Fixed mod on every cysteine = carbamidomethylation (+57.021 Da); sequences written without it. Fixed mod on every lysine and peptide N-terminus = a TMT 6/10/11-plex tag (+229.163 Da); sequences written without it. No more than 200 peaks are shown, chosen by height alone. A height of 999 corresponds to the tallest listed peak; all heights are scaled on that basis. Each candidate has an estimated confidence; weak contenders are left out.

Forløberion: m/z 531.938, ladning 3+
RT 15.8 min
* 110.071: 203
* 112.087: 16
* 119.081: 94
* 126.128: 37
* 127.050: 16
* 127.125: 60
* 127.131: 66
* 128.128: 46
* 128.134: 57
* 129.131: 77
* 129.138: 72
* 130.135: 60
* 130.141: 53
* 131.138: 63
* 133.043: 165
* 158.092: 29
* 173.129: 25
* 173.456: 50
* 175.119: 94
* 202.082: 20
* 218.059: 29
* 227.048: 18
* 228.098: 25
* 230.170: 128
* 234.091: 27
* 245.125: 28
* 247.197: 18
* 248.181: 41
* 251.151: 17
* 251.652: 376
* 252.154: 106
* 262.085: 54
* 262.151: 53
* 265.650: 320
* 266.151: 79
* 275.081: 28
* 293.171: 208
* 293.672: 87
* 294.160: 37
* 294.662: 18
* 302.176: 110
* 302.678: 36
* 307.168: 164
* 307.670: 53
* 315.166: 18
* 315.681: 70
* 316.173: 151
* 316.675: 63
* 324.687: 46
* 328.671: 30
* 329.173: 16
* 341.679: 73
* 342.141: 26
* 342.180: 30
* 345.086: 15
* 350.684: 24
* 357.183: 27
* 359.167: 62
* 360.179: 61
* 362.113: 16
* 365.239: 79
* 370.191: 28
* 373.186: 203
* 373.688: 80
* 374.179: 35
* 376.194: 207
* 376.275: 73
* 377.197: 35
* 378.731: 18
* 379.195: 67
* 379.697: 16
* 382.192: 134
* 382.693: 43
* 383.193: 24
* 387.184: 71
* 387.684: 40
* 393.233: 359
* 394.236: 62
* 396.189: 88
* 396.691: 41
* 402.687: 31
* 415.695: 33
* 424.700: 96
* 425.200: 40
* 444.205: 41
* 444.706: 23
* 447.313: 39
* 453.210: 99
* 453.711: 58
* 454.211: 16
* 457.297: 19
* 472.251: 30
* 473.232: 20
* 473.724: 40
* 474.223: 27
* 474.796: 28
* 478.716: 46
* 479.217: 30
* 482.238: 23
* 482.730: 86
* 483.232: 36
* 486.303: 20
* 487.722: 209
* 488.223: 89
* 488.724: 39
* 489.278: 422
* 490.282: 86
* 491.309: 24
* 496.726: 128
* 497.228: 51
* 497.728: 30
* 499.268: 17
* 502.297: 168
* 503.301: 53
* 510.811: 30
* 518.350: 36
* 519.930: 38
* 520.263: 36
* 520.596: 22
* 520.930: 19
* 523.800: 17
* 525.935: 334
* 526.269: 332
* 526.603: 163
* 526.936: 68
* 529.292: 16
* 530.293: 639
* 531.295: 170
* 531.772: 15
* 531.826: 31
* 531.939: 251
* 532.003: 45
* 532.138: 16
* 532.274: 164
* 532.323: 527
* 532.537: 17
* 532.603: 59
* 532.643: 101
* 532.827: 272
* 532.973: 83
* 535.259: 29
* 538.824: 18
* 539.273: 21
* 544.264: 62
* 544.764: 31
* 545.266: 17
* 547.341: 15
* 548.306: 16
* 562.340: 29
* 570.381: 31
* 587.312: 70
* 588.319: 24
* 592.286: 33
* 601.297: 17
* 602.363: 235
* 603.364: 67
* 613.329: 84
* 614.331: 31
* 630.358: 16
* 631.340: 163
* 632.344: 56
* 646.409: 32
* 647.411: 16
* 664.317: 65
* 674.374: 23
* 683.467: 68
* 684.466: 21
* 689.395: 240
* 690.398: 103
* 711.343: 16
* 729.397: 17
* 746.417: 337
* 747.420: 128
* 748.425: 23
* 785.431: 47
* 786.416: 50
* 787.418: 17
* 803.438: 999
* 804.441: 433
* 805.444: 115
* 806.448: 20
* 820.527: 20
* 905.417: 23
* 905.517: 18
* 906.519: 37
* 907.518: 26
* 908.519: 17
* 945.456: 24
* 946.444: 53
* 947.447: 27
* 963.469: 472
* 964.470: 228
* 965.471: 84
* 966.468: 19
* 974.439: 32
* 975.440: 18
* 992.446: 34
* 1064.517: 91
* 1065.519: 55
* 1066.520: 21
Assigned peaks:
110.071 → imm(H)
112.087 → imm(R-NH3)
126.128 → reporter ion
127.125 → reporter ion
127.131 → reporter ion
128.128 → reporter ion
128.134 → reporter ion
129.131 → reporter ion
129.138 → reporter ion
130.135 → reporter ion
130.141 → reporter ion
131.138 → reporter ion
133.043 → imm(C(cam))
158.092 → y1-NH3
175.119 → y1
202.082 → int NS
218.059 → int CG
230.170 → cleaved tag
234.091 → int TC-CO
245.125 → y2-NH3
262.085 → int TC
262.151 → y2
265.650 → b2^2
266.151 → b2^2 13C
275.081 → int CGG
293.171 → y5-NH3^2
293.672 → y5-NH3^2 13C
307.168 → b3-H2O^2
307.670 → b3-H2O^2 13C
315.166 → int LNS
316.173 → b3^2
316.675 → b3^2 13C
359.167 → y3-NH3
362.113 → int CGGS
365.239 → a1
376.194 → y3
377.197 → y3 13C
387.184 → b4-H2O^2
387.684 → b4-H2O^2 13C
393.233 → b1
394.236 → b1 13C
396.189 → b4^2
396.691 → b4^2 13C
415.695 → b5-H2O^2
424.700 → b5^2
425.200 → b5^2 13C
444.205 → b6-H2O^2
444.706 → b6-H2O^2 13C
453.210 → b6^2
453.711 → b6^2 13C
454.211 → b6^2 13C2
472.251 → y4-NH3
473.232 → y9-H2O^2
473.724 → y9-NH3^2
474.223 → y9-NH3^2 13C
482.238 → y9^2
487.722 → b7-H2O^2
488.223 → b7-H2O^2 13C
488.724 → b7-H2O^2 13C2
489.278 → y4
490.282 → y4 13C
496.726 → b7^2
497.228 → b7^2 13C
497.728 → b7^2 13C2
502.297 → a2
503.301 → a2 13C
525.935 → prec-H2O^3
526.269 → prec-H2O^3 13C
526.603 → prec-H2O^3 13C2
526.936 → prec-H2O^3 13C3
530.293 → b2
531.295 → b2 13C
531.939 → prec^3
532.274 → prec^3 13C
532.603 → prec^3 13C2
544.264 → b8-H2O^2
544.764 → b8-H2O^2 13C
545.266 → b8-H2O^2 13C2
592.286 → y11-H2O^2
602.363 → y5
603.364 → y5 13C
613.329 → b3-H2O
614.331 → b3-H2O 13C
631.340 → b3
632.344 → b3 13C
689.395 → y6
690.398 → y6 13C
746.417 → y7
747.420 → y7 13C
748.425 → y7 13C2
785.431 → y8-H2O
786.416 → y8-NH3
787.418 → y8-NH3 13C
803.438 → y8
804.441 → y8 13C
805.444 → y8 13C2
806.448 → y8 13C3
905.417 → b6
945.456 → y9-H2O
946.444 → y9-NH3
947.447 → y9-NH3 13C
963.469 → y9
964.470 → y9 13C
965.471 → y9 13C2
966.468 → y9 13C3
974.439 → b7-H2O
975.440 → b7-H2O 13C
992.446 → b7
1064.517 → y10
1065.519 → y10 13C
1066.520 → y10 13C2
Assignment: YHTCGGSLLNSR [near certain, 99%]
Elemental formula: C64[13C]4H109N20[15N]O21S; Calculated monoisotopic mass: 1592.7932 Da; Protein: Acrosin (ACR, P10323); Residues: 70-81; Species: Homo sapiens; Observed mass: 1592.792 Da; Order not shown by the fragments: none

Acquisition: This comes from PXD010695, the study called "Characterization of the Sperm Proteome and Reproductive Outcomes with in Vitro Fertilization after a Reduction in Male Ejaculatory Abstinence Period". Organism: Homo sapiens. Sample details: material: sperm from semen; clinical group: normal. Protease for the digest: trypsin. Instrument = Orbitrap Fusion; fragmentation = HCD.